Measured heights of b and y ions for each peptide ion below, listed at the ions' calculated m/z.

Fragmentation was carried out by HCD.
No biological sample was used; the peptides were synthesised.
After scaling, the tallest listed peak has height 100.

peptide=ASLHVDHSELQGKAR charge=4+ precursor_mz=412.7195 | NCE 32
159.076 14 b2
175.119 35 y1
216.140 5 y4++
246.156 24 y2
280.169 4 y5++
336.711 14 y6++
342.521 7 y9+++
374.251 8 y3
380.690 10 b7++
380.863 4 y10+++
401.233 7 y7++
406.535 3 b11+++
409.219 9 b4
413.886 13 y11+++
424.206 4 b8++
431.272 61 y4
444.749 24 y8++
459.573 100 y12+++
488.728 17 b9++
497.267 23 y13+++
508.288 4 b5
513.278 17 y9++
526.278 31 y14+++
545.270 9 b10++
559.331 32 y5
570.791 19 y10++
620.326 27 y11++
623.315 5 b6
672.415 20 y6
688.855 13 y12++
801.458 10 y7
888.490 8 y8

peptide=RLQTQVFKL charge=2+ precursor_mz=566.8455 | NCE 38
132.102 4 y1
260.197 45 y2
270.192 4 b2
314.182 6 b5++
398.251 14 b3
407.265 5 y3
499.299 18 b4
627.357 100 b5
726.426 82 b6
873.494 57 b7
1001.589 5 b8

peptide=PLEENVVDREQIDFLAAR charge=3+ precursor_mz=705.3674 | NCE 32
175.119 9 y1
211.144 29 b2
246.156 2 y2
317.193 2 y3
340.187 13 b3
403.232 8 y7++
430.277 2 y4
469.229 7 b4
577.346 24 y5
583.272 3 b5
591.293 1 b10++
609.833 21 y10++
655.323 3 b11++
667.347 8 y11++
682.341 3 b6
692.373 10 y6
716.881 29 y12++
766.415 12 y13++
769.378 3 b13++
805.457 6 y7
823.436 30 y14++
887.958 38 y15++
896.436 1 b8
933.515 4 y8
934.973 3 b16++
952.479 100 y16++
970.492 2 b17++
1009.021 53 y17++
1062.558 3 y9

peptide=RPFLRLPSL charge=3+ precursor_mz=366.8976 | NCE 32
132.102 37 y1
254.161 9 b2
335.711 100 b5++
392.253 20 b6++
401.230 7 b3
440.779 13 b7++
484.295 17 b8++
514.314 10 b4
783.499 15 b6

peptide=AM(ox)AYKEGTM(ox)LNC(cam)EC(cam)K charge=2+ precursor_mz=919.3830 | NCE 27
147.113 19 y1
219.080 27 b2
290.117 90 b3
307.143 69 y2
453.180 37 b4
596.217 46 y4
693.297 27 y11++
710.260 32 y5
710.318 25 b6
774.828 48 y12++
810.347 69 y13++
823.344 31 y6
970.379 20 y7
1128.448 59 y9
1257.491 100 y10
1385.586 34 y11
1619.686 32 y13

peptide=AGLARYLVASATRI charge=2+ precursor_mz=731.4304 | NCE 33
129.066 2 b2
132.102 4 y1
242.150 42 b3
288.203 6 y2
313.187 16 b4
373.221 5 b7++
389.251 8 y3
422.756 8 b8++
458.274 5 b9++
460.288 10 y4
469.288 35 b5
501.790 6 b10++
547.320 21 y5
575.341 7 y10++
587.833 4 b12++
610.859 10 y11++
618.357 49 y6
632.352 7 b6
665.883 100 b13++
667.401 6 y12++
695.912 3 y13++
717.425 71 y7
745.436 21 b7
830.509 36 y8
844.504 31 b8
915.541 29 b9
993.573 54 y9
1002.573 18 b10
1073.610 27 b11
1174.658 14 b12

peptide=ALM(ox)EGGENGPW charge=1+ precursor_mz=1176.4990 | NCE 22
302.150 12 y2
332.164 3 b3
359.171 4 y3
461.206 4 b4
473.214 8 y4
518.228 6 b5
575.249 9 b6
602.257 8 y5
659.278 19 y6
704.292 55 b7
716.300 30 y7
818.335 75 b8
845.342 26 y8
875.356 100 b9
972.409 12 b10
992.378 27 y9
1105.462 2 y10

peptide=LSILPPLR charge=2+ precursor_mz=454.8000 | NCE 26
175.119 1 y1
201.123 13 b2
241.658 16 y4++
288.203 1 y2
298.200 2 y5++
314.207 19 b3
354.742 1 y6++
385.256 3 y3
427.292 3 b4
482.309 100 y4
595.393 32 y5
708.477 19 y6
795.509 15 y7

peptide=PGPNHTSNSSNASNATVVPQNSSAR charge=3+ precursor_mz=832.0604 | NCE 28
175.119 2 y1
380.191 18 y7++
429.725 6 y8++
534.263 4 y5
547.237 4 b11++
582.755 11 b12++
626.271 5 b13++
683.293 12 b14++
718.811 27 b15++
759.374 100 y7
769.335 13 b16++
818.869 10 b17++
858.443 38 y8
868.403 6 b18++
957.511 19 y9
1058.559 17 y10
1129.596 6 y11
1164.503 5 b12
1243.639 5 y12

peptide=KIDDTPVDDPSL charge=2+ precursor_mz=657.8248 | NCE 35
132.102 14 y1
219.134 25 y2
242.186 4 b2
316.187 100 y3
335.674 7 b6++
357.213 20 b3
385.208 2 b7++
431.214 9 y4
442.722 1 b8++
472.240 19 b4
500.235 2 b9++
548.761 2 b10++
573.288 50 b5
592.278 1 b11++
645.309 1 y6
670.341 3 b6
742.362 11 y7
769.409 17 b7
843.409 1 y8
884.436 20 b8
999.463 60 b9
1183.548 3 b11

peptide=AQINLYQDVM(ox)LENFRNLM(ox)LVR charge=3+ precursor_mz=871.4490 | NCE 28
175.119 8 y1
200.103 100 b2
313.187 16 b3
387.271 1 y3
427.230 15 b4
459.271 3 y7++
532.805 1 y8++
540.314 16 b5
589.827 3 y9++
654.348 3 y10++
703.377 3 b6
710.890 3 y11++
761.434 2 y6
784.408 8 y12++
833.942 17 y13++
891.456 32 y14++
946.463 3 b8
955.485 42 y15++
1037.016 78 y16++
1093.558 25 y17++
1150.580 54 y18++
1207.122 31 y19++

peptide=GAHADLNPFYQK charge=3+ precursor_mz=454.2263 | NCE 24
129.066 1 b2
147.113 7 y1
226.598 2 b5++
266.125 6 b3
275.171 5 y2
283.140 5 b6++
337.162 4 b4
340.162 8 b7++
341.682 100 y5++
388.688 6 b8++
398.703 2 y6++
438.235 27 y3
452.189 22 b5
548.277 1 y9++
565.273 39 b6
585.303 25 y4
652.325 2 y11++
679.316 39 b7
682.356 80 y5
923.437 1 b9

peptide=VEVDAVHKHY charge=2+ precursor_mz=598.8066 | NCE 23
182.081 40 y1
229.118 76 b2
319.140 40 y2
447.235 18 y3
484.751 100 y8++
508.270 48 b9++
514.251 16 b5
549.272 25 y9++
584.294 25 y4
683.362 12 y5
750.378 17 b7
754.399 26 y6
869.426 41 y7
878.473 34 b8
968.495 65 y8

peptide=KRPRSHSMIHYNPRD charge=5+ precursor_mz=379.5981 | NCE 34
134.045 2 y1
194.103 13 y3++
251.124 1 y4++
254.821 9 b6+++
269.682 1 b4++
283.832 6 b7+++
285.203 3 b2
290.146 10 y2
313.198 2 b5++
327.512 2 b8+++
332.656 1 y5++
365.206 1 b9+++
381.728 17 b6++
387.199 100 y3
401.186 29 y6++
410.893 4 b10+++
425.244 13 b7++
457.728 6 y7++
465.247 2 b11+++
490.764 49 b8++
501.242 32 y4
503.261 2 b12+++
523.248 3 y8++
537.260 1 y13+++
547.306 46 b9++
566.764 2 y9++
615.835 8 b10++
625.389 1 b5
664.305 22 y5
801.364 5 y6
914.448 1 y7
980.521 1 b8